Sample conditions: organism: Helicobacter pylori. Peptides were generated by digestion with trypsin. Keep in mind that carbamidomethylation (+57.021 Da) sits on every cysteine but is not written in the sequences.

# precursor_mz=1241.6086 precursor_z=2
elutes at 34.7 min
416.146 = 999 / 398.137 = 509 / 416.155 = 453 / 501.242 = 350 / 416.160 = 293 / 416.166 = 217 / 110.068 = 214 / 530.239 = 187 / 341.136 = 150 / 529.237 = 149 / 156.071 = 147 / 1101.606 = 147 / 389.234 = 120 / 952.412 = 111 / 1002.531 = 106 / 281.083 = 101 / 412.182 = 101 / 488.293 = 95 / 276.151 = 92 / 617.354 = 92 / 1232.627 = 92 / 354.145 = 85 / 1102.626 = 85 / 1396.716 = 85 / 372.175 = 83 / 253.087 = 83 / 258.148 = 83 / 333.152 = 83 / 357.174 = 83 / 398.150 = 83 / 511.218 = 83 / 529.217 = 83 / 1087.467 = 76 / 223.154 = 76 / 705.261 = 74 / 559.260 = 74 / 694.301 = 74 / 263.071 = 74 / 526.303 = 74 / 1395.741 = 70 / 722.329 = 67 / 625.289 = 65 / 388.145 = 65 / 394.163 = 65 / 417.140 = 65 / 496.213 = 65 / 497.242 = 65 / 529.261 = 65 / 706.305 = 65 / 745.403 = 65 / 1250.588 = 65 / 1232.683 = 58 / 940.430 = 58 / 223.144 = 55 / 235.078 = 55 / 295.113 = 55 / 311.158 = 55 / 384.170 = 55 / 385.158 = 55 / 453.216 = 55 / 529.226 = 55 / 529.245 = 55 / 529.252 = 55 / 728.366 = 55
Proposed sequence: YDHIPENAFYMVGSIQEVLEK
Conf.: 99%
Molecular formula: C113H168N26O35S; Monoisotopic mass: 2481.1886 Da; Precursor mass error: +5.7 ppm; Organism: Helicobacter pylori; Precursor neutral mass: 2481.203 Da
Annotation: 110.068 is imm(H) | 258.148 is y2-H2O | 276.151 is y2 | 333.152 is int. NAF | 357.174 is int. QEV | 389.234 is y3 | 398.150 is b3-H2O | 412.182 is int. PENA | 416.155 is b3 | 496.213 is int. NAFY | 501.242 is a4 | 511.218 is b4-H2O | 529.237 is b4 | 617.354 is y5 | 728.366 is y6-NH3 | 745.403 is y6 | 940.430 is b8 | 1002.531 is y9 | 1087.467 is b9 | 1101.606 is y10 | 1232.627 is y11 | 1395.741 is y12